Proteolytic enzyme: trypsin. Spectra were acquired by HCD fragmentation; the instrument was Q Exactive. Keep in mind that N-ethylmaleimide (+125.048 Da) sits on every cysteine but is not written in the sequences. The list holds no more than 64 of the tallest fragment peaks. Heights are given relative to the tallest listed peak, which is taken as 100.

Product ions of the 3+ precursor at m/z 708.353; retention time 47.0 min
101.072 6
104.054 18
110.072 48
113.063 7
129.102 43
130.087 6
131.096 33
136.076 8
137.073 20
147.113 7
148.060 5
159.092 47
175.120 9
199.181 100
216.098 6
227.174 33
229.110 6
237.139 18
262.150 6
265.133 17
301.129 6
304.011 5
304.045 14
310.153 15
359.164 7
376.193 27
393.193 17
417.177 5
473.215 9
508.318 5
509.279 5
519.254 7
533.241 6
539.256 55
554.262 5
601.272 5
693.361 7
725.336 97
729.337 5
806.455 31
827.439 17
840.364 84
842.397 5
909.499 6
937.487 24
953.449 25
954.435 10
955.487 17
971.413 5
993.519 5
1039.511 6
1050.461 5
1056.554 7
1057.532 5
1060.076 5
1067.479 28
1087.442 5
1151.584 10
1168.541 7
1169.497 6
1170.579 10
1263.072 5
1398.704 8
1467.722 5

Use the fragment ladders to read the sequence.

The 3+ precursor ion, m/z 708.353, has neutral mass 2122.037 Da.

y series, reading in from the C-terminus, initial value water plus a proton (19.018):
y1 175.120: +156.102 = R
y2 262.150: +87.030 = S
y3 376.193: +114.043 = N
y4 539.256: +163.063 = Y
y5 725.336: +186.080 = W
y6 840.364: +115.028 = D
y7 953.449: +113.085 = L/I
y8 1067.479: +114.030 = N
y9 1168.541: +101.062 = T
Last y ion to MH+: 954.50 = a gap of unknown composition

b ions: N-terminus first, starting mass one proton (1.007):
b2 227.174: +226.167 = tentatively L/I + L/I
b ion 827.439: +600.265 = a gap of unknown composition
b ion 955.487: +128.048 = Q
b ion 1056.554: +101.067 = T
b ion 1170.579: +114.025 = N
b ion 1398.704: +228.125 = a gap (could be D + L/I, or E + V, in either order)

Reading, N- to C-terminus: <gap 226.167><gap 600.265>QTNLDWYNSR (unresolved stretches are given as masses). L stands for leucine or isoleucine, which have the same mass.

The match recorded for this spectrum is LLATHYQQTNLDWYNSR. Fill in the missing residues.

226.167: LL, 226.168 by calculation
600.265: ATHYQ, 600.266 by calculation
Calculated mass 2122.023 Da; observed 2122.037 Da.

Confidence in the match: high
Labelled peaks:
* 175.12 = y1
* 262.15 = y2
* 376.19 = y3
* 539.26 = y4
* 725.34 = y5
* 840.36 = y6
* 953.45 = y7
* 1067.48 = y8
* 1168.54 = y9
* 227.17 = b2
* 827.44 = b7
* 955.49 = b8
* 1056.55 = b9
* 1170.58 = b10
* 1398.70 = b12
* 359.16 = y3-NH3
* 1050.46 = y8-NH3
* 937.49 = b8-H2O
* 1039.51 = b9-NH3
* 199.18 = a2
* 216.10 = internal-TN
* 301.13 = internal-HY
* 310.15 = internal-ATH
* 473.22 = internal-ATHY
* 101.07 = imm. Q
* 110.07 = imm. H
* 136.08 = imm. Y
* 159.09 = imm. W